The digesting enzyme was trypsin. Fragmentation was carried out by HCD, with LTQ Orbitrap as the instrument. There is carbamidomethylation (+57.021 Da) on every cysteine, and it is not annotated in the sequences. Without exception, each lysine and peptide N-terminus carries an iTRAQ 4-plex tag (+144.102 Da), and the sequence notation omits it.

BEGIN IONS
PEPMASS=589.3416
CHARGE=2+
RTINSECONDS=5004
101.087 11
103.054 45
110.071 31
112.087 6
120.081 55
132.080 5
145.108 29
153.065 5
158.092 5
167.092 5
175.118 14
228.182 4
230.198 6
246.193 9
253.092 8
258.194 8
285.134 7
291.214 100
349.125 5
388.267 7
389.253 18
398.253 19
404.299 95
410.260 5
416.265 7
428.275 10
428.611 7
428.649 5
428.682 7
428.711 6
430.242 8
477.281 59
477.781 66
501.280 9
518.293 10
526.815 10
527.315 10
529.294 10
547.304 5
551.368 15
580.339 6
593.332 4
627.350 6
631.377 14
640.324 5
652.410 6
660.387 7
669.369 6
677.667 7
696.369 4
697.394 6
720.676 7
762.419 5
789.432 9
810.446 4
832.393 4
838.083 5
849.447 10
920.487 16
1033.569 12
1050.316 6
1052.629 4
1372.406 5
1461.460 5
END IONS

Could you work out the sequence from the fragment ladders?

Converting the precursor at m/z 589.3416 (2+) to neutral mass gives 1176.669 Da.

Start at 19.018 (water plus a proton) and follow the y series from the C-terminus:
y1 175.118: +156.100 = R
y3 389.253: +214.135 = a gap that may be L/I + T (this step gives no order)
y4 518.293: +129.040 = E
y5 631.377: +113.084 = L/I
y6 762.419: +131.042 = M
y7 849.447: +87.028 = S
y8 920.487: +71.040 = A
Last y -> MH+ (whole peptide): 257.19 = L/I with the terminal +144.10

b series (read from the N-terminus; start 1.007, a proton):
b1 258.194: +257.187 = L/I with the terminal +144.10
b3 416.265: +158.071 = a gap that may be A + S, or G + T (this step gives no order)
b4 547.304: +131.039 = M
b5 660.387: +113.083 = L/I
b6 789.432: +129.045 = E
MH+ - H2O - last b ion: 370.23 = a gap of unknown composition

So far the sequence reads LASMLE[gap 214.135]R, with masses in place of the unread parts. L = Leu or Ile.

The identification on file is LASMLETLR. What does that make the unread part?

Gap 214.135 -> TL (214.132)
Total: 1176.666 Da calculated, 1176.669 Da from the precursor.

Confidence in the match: confident, 99%
Fragment assignments: 145.108 tag ion | 398.253 b3-H2O | 389.253 y3 | 920.487 y8 | 175.118 y1 | 631.377 y5 | 529.294 b4-H2O | 849.447 y7 | 518.293 y4 | 789.432 b6 | 258.194 b1 | 660.387 b5 | 388.267 a3 | 416.265 b3 | 230.198 a1 | 112.087 R-NH3 immonium | 580.339 p-H2O²⁺ | 158.092 y1-NH3 | 547.304 b4 | 762.419 y6